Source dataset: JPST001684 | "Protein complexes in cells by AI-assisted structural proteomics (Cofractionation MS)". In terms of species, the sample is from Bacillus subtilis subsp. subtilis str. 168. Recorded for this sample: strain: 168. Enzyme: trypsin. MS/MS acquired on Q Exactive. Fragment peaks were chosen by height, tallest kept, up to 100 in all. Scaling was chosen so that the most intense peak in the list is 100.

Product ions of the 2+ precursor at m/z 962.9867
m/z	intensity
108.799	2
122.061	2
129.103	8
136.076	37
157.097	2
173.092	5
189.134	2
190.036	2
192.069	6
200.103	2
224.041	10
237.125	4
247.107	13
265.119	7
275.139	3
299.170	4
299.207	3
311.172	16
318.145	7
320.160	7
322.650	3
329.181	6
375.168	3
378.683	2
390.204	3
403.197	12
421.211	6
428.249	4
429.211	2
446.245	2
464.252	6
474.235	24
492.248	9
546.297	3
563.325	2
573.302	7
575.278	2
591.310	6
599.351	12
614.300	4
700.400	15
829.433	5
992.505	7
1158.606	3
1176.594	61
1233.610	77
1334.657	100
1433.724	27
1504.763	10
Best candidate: GVYTAVTGPSYETPAE[Methyl]VR[Methyl] [0.85]; something unlisted [0.15]
Molecular formula: C86H133N21O29
Calculated mass: 1923.9578 Da
Error: +0.5 ppm
Share of listed intensity explained: 84%
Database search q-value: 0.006
Protein match: Purine nucleoside phosphorylase 1 (punA, P46354)
Position in protein: 180-197
Neutral mass: 1923.959 Da
Order not fixed by the main ion series: G1-V2, P9-S10, P14-V17
Labelled peaks: a2 (129.103), immonium Y (136.076), b2 (157.097), internal TA (173.092), y1 (189.134), internal YT-CO (237.125), internal YT-H2O (247.107), internal YT (265.119), b3 (320.160), internal AVTG (329.181), b4-H2O (403.197), b4 (421.211), a5 (464.252), b5-H2O (474.235), b5 (492.248), b6-H2O (573.302), b6 (591.310), y5 (599.351), y6 (700.400), y7 (829.433), y8 (992.505), y10 (1176.594), y11 (1233.610), y12 (1334.657), y13 (1433.724), y14 (1504.763)